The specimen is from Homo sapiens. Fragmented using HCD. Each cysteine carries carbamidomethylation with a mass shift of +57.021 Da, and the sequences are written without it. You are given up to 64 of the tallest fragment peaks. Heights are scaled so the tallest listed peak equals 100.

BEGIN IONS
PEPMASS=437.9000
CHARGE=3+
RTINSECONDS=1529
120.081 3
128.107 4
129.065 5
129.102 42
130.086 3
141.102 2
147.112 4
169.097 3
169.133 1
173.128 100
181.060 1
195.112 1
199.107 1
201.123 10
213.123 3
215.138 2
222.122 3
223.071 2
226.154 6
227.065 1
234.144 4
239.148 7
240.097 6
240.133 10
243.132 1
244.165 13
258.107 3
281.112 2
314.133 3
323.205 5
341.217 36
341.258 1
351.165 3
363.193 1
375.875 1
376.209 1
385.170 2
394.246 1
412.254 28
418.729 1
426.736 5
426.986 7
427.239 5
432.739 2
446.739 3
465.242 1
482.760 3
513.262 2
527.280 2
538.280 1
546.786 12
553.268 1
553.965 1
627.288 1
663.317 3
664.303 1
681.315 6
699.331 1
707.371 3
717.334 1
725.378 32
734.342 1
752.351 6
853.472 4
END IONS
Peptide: SLEQKPTDAPPK isolated at M+1 (90%)
Elemental formula: C57H95N15O20 | Calculated monoisotopic mass: 1309.6878 Da | Intensity explained: 77% | Protein: HLA class II histocompatibility antigen gamma chain (CD74, P04233) | Residues: 197-208 | Taxon: Homo sapiens | Observed mass: 1310.678 Da (M+1 peak) | Order not shown by the fragments: S1-L2, E3-Q4, P6-T7
Fragment assignments:
173.128 a(2)+
129.102 y(1)-H2O+
341.217 y(3)+
725.378 y(7)+
412.254 y(4)+
244.165 y(2)+
546.786 y(10)-H2O++
201.123 b(2)+
226.154 y(2)-H2O+
240.097 internal EQ-H2O
323.205 y(3)-H2O+
427.239 y(8)++
147.112 y(1)+
853.472 y(8)+
707.371 y(7)-H2O+
258.107 internal EQ
130.086 y(1)-NH3+
482.760 y(9)-NH3++
314.133 internal PTD
169.097 internal AP
141.102 internal AP-CO
385.170 internal PTDA
527.280 y(5)+
215.138 internal LE-CO
418.729 y(8)-NH3++
363.193 y(7)++
195.112 internal PP
199.107 internal PT
243.132 internal LE
394.246 y(4)-H2O+